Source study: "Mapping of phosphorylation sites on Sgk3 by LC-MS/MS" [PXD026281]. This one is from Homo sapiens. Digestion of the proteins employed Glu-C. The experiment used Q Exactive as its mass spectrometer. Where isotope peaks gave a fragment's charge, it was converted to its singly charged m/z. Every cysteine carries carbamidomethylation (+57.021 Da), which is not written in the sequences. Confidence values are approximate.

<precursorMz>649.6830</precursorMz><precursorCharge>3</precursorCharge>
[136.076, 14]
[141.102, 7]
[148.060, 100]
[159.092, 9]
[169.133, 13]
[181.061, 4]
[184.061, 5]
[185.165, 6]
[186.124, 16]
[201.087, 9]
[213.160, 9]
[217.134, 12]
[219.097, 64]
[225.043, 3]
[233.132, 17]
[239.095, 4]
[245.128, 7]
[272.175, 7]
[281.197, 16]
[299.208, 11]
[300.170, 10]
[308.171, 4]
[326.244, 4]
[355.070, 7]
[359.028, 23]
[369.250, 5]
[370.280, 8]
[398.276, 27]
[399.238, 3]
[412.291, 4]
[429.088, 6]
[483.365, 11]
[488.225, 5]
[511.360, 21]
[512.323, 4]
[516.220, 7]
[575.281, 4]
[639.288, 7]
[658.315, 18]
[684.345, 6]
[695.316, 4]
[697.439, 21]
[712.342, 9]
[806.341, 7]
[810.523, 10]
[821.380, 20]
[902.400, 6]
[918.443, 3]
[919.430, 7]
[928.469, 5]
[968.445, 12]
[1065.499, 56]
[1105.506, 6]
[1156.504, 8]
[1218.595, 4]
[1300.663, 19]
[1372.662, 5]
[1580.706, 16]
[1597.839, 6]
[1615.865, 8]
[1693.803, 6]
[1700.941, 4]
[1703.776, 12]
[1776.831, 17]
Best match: GKLVIWINGDKGYNGLAE
Estimated probability: 99%
Runners-up: none found
Modified residues: none
Theoretical neutral mass: 1946.0262 Da
Error: +0.5 ppm
Matched intensity: 51%
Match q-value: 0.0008
Protein: Maltose/maltodextrin-binding periplasmic protein (malE, P0AEX9)
Position in protein: 31-48
Protein's organism: Escherichia coli
Neutral mass: 1946.027 Da
Peak labels:
136.076,Y immonium
141.102,b3-18(2+)
148.060,y1
159.092,W immonium
185.165,int LV-28
186.124,b2
201.087,y2-18
213.160,int LV
219.097,y2
272.175,int IW-28
281.197,b3-18
299.208,b3
300.170,int IW
326.244,int LVI
370.280,a4
398.276,b4
399.238,int VIW
483.365,a5
511.360,b5
512.323,int LVIW
697.439,b6
810.523,b7
1597.839,b15-18
1615.865,b15